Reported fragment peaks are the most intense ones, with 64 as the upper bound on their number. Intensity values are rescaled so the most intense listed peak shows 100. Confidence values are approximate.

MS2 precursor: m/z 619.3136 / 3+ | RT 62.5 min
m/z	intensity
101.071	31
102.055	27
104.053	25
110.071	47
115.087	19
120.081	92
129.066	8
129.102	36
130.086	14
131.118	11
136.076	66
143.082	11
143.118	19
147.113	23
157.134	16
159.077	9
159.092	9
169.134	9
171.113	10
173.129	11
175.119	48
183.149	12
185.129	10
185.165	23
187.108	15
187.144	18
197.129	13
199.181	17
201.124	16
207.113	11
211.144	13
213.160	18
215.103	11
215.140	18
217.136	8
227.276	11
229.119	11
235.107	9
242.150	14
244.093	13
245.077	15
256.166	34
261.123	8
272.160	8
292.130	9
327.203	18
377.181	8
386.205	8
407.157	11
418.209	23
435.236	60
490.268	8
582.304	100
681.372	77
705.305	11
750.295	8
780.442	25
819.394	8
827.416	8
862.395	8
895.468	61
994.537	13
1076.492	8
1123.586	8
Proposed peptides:
* AAIAYGADEVDVVFPYR (high)
Modifications: none
Chemical formula: C86H126N20O26
Theoretical neutral mass: 1854.9152 Da
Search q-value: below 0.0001
Precursor neutral mass: 1854.919 Da
Stretches of unproven order: G6-D8, P15-Y16
Marked peaks: y4 = 582.30, imm. F = 120.08, y5 = 681.37, imm. Y = 136.08, y7 = 895.47, y3 = 435.24, y1 = 175.12, b3 = 256.17, int GA-28 = 101.07, imm. E = 102.06, y6 = 780.44, y3-17 = 418.21, a2 = 115.09, b4 = 327.20, int AI-28 = 157.13, int EV-28 = 201.12, int VD-28 = 187.11, int DE = 245.08, y8 = 994.54, int GAD = 244.09, int AY-28 = 207.11, int YGAD = 407.16, b2 = 143.08, int VD = 215.10, int EV = 229.12, int AI = 185.13, int AYG = 292.13, int AY = 235.11, b9 = 862.40, b5 = 490.27, int GA = 129.07, int PY = 261.12, b11 = 1076.49, y9 = 1123.59

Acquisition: Peptides were produced with trypsin as the protease. Fragmentation was done with HCD.